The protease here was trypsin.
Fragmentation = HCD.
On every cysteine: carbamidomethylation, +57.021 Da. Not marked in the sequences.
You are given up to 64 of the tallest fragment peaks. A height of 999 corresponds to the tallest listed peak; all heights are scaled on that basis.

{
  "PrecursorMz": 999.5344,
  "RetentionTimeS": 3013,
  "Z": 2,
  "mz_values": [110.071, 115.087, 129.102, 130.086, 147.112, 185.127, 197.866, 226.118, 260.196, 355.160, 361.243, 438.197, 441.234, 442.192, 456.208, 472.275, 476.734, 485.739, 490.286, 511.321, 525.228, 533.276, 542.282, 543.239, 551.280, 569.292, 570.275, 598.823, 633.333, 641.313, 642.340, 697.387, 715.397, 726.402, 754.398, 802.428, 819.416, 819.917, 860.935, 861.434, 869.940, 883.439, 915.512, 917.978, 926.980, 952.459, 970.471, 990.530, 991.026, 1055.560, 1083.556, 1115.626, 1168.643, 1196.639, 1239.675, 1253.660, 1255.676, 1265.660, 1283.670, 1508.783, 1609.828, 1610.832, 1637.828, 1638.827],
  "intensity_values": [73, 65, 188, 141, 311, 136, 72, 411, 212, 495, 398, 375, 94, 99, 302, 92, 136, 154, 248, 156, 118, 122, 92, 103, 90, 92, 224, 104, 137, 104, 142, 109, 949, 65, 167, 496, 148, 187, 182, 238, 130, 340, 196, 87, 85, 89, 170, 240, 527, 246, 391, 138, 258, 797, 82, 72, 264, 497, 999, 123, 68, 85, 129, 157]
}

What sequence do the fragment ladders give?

The neutral mass calculated from the precursor m/z 999.5344 and charge 2+ is 1997.054 Da.

y ions read from the C-terminal end; the starting point is water plus a proton (19.018):
y1 147.112: +128.094 = K
y2 260.196: +113.084 = L/I
y3 361.243: +101.047 = T
y4 490.286: +129.043 = E
y6 715.397: +225.111 = perhaps P + Q (order unknown)
y7 802.428: +87.031 = S
y8 915.512: +113.084 = L/I
y10 1115.626: +200.114 = perhaps L/I + S, or T + V (order unknown)
How far from the last y ion to MH+? 882.44 = a gap, left open

Series: b; read from: N-terminus; start: a proton (1.007):
b 441.234: +440.227 = a gap, left open
b 570.275: +129.041 = E
b 641.313: +71.038 = A
b 754.398: +113.085 = L/I
b 883.439: +129.041 = E
b 970.471: +87.032 = S
b 1083.556: +113.085 = L/I
b 1196.639: +113.083 = L/I
b 1283.670: +87.031 = S
b 1508.783: +225.113 = perhaps P + Q (order unknown)
b 1637.828: +129.045 = E
From the last b ion to the whole peptide (MH+, less water): 342.22 = a gap, left open

The steps fix [440.227 Da]EALESLLS[225.113 Da]ETLK, where a mass stands for residues that they leave open. L stands for leucine or isoleucine, which have the same mass.

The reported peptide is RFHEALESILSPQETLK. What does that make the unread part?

- RFH: calculated 440.228, observed 440.227
- PQ: calculated 225.111, observed 225.113
Whole peptide: calculated 1997.058 Da, measured 1997.054.

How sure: 99%
Marked peaks: 110.071 = imm H | 129.102 = y1-H2O | 130.086 = y1-NH3 | 147.112 = y1 | 185.127 = int(AL) | 226.118 = int(PQ) | 260.196 = y2 | 355.160 = int(PQE) | 361.243 = y3 | 441.234 = b3 | 442.192 = int(SPQE) | 456.208 = int(PQET) | 472.275 = y4-H2O | 476.734 = b8-H2O++ | 485.739 = b8++ | 490.286 = y4 | 533.276 = b9-H2O++ | 542.282 = b9++ | 569.292 = int(PQETL) | 570.275 = b4 | 598.823 = b10++ | 633.333 = b11-H2O++ | 641.313 = b5 | 642.340 = b11++ | 697.387 = y6-H2O | 715.397 = y6 | 726.402 = a6 | 754.398 = b6 | 802.428 = y7 | 819.416 = b14++ | 819.917 = b14++ 13C | 860.935 = b15-H2O++ | 861.434 = b15-H2O++ 13C | 869.940 = b15++ | 883.439 = b7 | 915.512 = y8 | 952.459 = b8-H2O | 970.471 = b8 | 990.530 = prec-H2O++ | 991.026 = prec-NH3++ | 1055.560 = a9 | 1083.556 = b9 | 1115.626 = y10 | 1168.643 = a10 | 1196.639 = b10 | 1255.676 = a11 | 1265.660 = b11-H2O | 1283.670 = b11 | 1508.783 = b13 | 1609.828 = a14 | 1610.832 = a14 13C | 1637.828 = b14 | 1638.827 = b14 13C